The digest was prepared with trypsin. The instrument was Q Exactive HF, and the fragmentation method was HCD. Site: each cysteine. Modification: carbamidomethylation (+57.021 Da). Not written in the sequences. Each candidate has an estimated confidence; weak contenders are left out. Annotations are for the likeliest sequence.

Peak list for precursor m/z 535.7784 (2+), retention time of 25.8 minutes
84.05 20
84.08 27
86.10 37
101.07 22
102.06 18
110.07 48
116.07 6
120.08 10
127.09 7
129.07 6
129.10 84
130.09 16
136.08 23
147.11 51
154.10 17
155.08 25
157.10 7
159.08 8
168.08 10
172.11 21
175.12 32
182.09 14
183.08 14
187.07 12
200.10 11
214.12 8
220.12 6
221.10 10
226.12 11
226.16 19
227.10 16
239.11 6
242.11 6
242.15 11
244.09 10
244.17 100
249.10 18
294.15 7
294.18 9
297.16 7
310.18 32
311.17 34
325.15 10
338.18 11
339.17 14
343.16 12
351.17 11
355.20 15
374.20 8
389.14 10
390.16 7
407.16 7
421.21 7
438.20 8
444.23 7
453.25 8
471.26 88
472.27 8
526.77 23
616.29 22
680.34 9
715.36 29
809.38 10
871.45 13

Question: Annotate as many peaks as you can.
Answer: 84.05 is E-H2O immonium, 84.08 is K-NH3 immonium, 101.07 is a1, 102.06 is E immonium, 129.10 is y1-H2O, 130.09 is y1-NH3, 147.11 is y1, 172.11 is a2, 182.09 is b2-H2O, 183.08 is b2-NH3, 200.10 is b2, 226.16 is y2-H2O, 239.11 is b3-H2O, 244.17 is y2, 325.15 is VNE-H2O internal, 338.18 is b4-H2O, 339.17 is b4-NH3, 343.16 is VNE internal, 355.20 is y3-H2O, 526.77 is p-H2O^2, 616.29 is y5, 680.34 is b7-H2O, 715.36 is y6, 809.38 is b8-H2O, 871.45 is y8

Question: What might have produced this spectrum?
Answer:
- QAGVVNEEPK [0.99]

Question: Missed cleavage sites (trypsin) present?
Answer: No site was missed.

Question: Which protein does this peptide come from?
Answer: KH domain-containing protein akap-1 (akap-1, Q09285, Caenorhabditis elegans), residues 278 to 287.